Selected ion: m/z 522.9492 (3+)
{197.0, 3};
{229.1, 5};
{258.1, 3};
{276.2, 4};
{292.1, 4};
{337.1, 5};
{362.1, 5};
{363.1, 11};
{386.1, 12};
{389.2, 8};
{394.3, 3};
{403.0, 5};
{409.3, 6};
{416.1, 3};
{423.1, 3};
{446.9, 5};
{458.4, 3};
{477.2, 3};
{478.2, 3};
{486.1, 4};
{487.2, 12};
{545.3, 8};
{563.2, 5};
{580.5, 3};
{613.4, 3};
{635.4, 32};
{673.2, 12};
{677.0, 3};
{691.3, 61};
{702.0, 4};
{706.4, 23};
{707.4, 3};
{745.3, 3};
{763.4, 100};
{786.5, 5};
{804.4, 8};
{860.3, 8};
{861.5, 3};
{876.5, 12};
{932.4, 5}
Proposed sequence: QYSPSQIGAFVLEK
Posterior probability: 0.99
Could also be: none found
Theoretical neutral mass: 1565.8090 Da | Error: +10.7 ppm | Intensity explained: 73% | Backbone bonds with an ion: 8 of 13 | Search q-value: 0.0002 | Observed mass: 1565.826 Da | Stretches of unproven order: Q1-Y2, S3-S5, F10-V11, E13-K14
Marked peaks:
{197.0, 3} "n/a";
{229.1, 5} "n/a";
{258.1, 3} "y(2)-H2O";
{276.2, 4} "y(2)";
{292.1, 4} "b(2)";
{337.1, 5} "n/a";
{362.1, 5} "b(3)-NH3";
{363.1, 11} "n/a";
{386.1, 12} "n/a";
{389.2, 8} "y(3)";
{394.3, 3} "n/a";
{403.0, 5} "n/a";
{409.3, 6} "n/a";
{416.1, 3} "n/a";
{423.1, 3} "n/a";
{446.9, 5} "n/a";
{458.4, 3} "n/a";
{477.2, 3} "n/a";
{478.2, 3} "n/a";
{486.1, 4} "n/a";
{487.2, 12} "n/a";
{545.3, 8} "b(5)-H2O";
{563.2, 5} "b(5)";
{580.5, 3} "n/a";
{613.4, 3} "n/a";
{635.4, 32} "y(5)";
{673.2, 12} "b(6)-H2O";
{677.0, 3} "n/a";
{691.3, 61} "b(6)";
{702.0, 4} "b(13)-H2O^2";
{706.4, 23} "y(6)";
{707.4, 3} "y(6) 13C";
{745.3, 3} "n/a";
{763.4, 100} "y(7)";
{786.5, 5} "n/a";
{804.4, 8} "b(7)";
{860.3, 8} "n/a";
{861.5, 3} "n/a";
{876.5, 12} "y(8)";
{932.4, 5} "b(9)"

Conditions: The sample is from Leishmania donovani. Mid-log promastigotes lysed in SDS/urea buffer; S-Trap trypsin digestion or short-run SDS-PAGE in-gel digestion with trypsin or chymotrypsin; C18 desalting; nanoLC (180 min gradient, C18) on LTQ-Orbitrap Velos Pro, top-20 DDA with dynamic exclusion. Conditions of this sample: strain: HU3; material: promastigote cells; time: mid-logarithmic growth phase; medium: RPMI with 10% fetal bovine serum and hemin. Proteins were cut into peptides with trypsin. Instrument: LTQ Orbitrap Velos. Fragments were measured at unit resolution, so match them within 0.5 m/z.